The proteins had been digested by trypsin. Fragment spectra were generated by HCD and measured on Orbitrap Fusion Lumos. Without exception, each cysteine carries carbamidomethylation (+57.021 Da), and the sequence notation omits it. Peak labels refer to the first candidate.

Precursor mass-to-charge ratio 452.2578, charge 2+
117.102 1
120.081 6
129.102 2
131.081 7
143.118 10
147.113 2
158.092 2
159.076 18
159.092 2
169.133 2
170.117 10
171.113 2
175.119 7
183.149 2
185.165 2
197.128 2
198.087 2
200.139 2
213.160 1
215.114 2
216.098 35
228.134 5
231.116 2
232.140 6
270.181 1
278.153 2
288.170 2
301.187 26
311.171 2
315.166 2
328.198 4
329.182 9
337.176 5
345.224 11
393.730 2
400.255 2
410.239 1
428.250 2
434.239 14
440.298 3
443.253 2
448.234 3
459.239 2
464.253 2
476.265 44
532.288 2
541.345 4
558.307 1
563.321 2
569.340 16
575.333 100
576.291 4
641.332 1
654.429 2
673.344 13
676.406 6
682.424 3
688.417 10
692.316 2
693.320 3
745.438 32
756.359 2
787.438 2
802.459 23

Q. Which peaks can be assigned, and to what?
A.
ion	m/z
y5	575.333
y4	476.265
b3	216.098
y7	745.438
a4	301.187
y8	802.459
b2	159.076
y3	345.224
y6	688.417
int GI-CO	143.118
b4	329.182
a2	131.081
y1	175.119
y2	232.140
int GGI	228.134
y3-NH3	328.198
int VM	231.116
p-H2O++	443.253
b3-H2O	198.087
y2-NH3	215.114
b4-H2O	311.171
a5	400.255
b5	428.250
int GI	171.113
y5++	288.170
int IV-CO	185.165
y4-NH3	459.239
y1-NH3	158.092
y5-NH3	558.307
int GIV	270.181
b5-H2O	410.239
int IV	213.160

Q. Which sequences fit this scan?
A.
1. TGGIVMLGR (confident, 99%)